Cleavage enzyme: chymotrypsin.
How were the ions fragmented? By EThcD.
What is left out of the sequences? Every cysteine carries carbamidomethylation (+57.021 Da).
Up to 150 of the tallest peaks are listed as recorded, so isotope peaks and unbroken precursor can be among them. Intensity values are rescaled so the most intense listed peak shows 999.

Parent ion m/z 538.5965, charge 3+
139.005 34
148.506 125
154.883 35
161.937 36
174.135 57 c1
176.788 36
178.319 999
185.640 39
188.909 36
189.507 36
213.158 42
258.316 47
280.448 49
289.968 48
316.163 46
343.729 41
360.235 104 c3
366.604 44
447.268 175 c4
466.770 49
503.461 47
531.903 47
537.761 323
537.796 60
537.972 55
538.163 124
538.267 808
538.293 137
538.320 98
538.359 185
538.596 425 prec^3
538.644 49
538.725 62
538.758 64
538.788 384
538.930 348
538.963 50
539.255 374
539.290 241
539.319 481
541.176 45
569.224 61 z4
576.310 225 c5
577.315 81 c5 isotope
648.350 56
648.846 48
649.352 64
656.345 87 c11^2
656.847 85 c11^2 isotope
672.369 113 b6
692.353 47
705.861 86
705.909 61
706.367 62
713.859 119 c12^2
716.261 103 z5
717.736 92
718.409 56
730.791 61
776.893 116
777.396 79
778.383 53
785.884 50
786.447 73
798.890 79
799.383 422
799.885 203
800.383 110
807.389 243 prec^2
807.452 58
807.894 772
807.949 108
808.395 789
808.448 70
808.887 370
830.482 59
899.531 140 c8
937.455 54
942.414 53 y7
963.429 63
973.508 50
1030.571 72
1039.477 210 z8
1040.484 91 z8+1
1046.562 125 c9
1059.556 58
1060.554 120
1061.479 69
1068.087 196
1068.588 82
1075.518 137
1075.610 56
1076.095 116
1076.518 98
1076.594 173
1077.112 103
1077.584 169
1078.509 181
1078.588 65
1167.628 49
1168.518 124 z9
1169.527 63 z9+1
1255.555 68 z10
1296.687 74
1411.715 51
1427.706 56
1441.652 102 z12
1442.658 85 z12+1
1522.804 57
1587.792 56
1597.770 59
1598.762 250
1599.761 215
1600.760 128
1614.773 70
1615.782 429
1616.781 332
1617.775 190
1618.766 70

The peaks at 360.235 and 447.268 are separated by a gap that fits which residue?
The spacing of 87.033 matches serine (S), whose residue mass is 87.032.

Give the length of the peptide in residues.
It contains 13 residues.

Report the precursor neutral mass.
Mass (neutral) 1612.768 Da, computed as (m/z − 1.00728) × 3.

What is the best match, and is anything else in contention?
RSVSELPIM(+15.99)HQDW (near certain)

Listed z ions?
z4, z5, z8, z9, z10 and z12.

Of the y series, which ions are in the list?
y7.

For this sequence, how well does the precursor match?
The calculated m/z is 538.5962, so the error is +0.6 ppm.